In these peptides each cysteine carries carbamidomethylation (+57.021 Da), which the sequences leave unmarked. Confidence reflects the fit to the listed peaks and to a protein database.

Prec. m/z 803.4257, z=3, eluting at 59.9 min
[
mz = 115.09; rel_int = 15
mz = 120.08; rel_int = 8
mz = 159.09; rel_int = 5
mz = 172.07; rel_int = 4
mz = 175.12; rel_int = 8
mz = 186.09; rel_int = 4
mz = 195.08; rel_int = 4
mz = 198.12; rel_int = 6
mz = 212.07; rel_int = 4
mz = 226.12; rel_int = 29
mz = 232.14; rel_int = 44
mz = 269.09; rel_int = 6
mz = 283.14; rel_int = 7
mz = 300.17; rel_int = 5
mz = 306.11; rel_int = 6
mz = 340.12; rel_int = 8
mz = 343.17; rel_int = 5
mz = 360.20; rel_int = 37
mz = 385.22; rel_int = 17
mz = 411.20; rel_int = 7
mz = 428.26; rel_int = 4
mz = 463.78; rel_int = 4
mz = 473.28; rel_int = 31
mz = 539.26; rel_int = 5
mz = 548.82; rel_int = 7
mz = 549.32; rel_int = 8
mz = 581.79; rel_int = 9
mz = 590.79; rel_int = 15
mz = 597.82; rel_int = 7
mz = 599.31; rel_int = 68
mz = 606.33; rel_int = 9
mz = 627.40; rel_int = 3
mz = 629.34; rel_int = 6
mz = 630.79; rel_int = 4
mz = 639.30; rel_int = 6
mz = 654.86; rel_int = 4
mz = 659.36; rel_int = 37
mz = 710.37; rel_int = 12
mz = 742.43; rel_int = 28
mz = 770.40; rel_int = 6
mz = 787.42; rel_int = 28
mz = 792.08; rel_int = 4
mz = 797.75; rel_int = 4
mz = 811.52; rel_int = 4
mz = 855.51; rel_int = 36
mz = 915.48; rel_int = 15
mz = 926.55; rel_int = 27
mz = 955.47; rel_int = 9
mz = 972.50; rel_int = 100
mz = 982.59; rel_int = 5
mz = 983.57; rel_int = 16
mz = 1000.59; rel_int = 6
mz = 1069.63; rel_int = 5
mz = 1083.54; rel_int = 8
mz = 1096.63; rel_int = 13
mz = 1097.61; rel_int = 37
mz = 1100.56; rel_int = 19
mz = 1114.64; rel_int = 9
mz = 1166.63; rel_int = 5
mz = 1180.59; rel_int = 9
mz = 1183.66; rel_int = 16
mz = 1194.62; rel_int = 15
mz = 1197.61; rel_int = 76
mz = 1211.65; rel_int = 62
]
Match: N[Deamidated]LRPFLLAGNNPQGQQWLQGR 50% / N[Deamidated]LRPFLIAGNNPQGQQWLQGR 50%
Leucine and isoleucine cannot be told apart here.
Identified fragments, taking the likeliest candidate: y1 = 175.12, y2 = 232.14, y3 = 360.20, y4 = 473.28, y5 = 659.36, y6 = 787.42, y7 = 915.48, y8 = 972.50, y9 = 1100.56, y10 = 1197.61, y10^2 = 599.31, b3 = 385.22, b5 = 629.34, b6 = 742.43, b7 = 855.51, b7^2 = 428.26, b8 = 926.55, b8^2 = 463.78, b9 = 983.57, b10 = 1097.61, b11 = 1211.65, b11^2 = 606.33, b12^2 = 654.86, y3-NH3 = 343.17, y6-NH3 = 770.40, y8-NH3 = 955.47, y9-NH3 = 1083.54, y10-NH3 = 1180.59, y10-NH3^2 = 590.79, b11-NH3 = 1194.62, b11-NH3^2 = 597.82, b13-NH3^2 = 710.37, a11 = 1183.66, parent-NH3^3 = 797.75, internal GN = 172.07, internal QG = 186.09, internal PQ-CO = 198.12, internal PQ = 226.12, internal PQG = 283.14, internal PQGQ = 411.20, internal PQGQQ = 539.26, Imm-F = 120.08, Imm-W = 159.09

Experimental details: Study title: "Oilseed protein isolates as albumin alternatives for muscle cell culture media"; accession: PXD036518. Alkaline extraction (pH 12.5), acid precipitation (pH 4.5), resolubilization at pH 7.2, 3 kDa ultrafiltration; DTT/IAA, S-trap trypsin digestion; nanoLC C18 100-min gradient, Orbitrap Exploris 480 DDA. Experimental condition: organism: Brassica napus; material: rapeseed protein isolate; extract: alkaline extraction, acid precipitation, soluble at pH 7.2, ultrafiltration 3 kDa. Enzyme used for proteolysis: trypsin. The measurements used Orbitrap Exploris 480 as the mass spectrometer and HCD for fragmentation.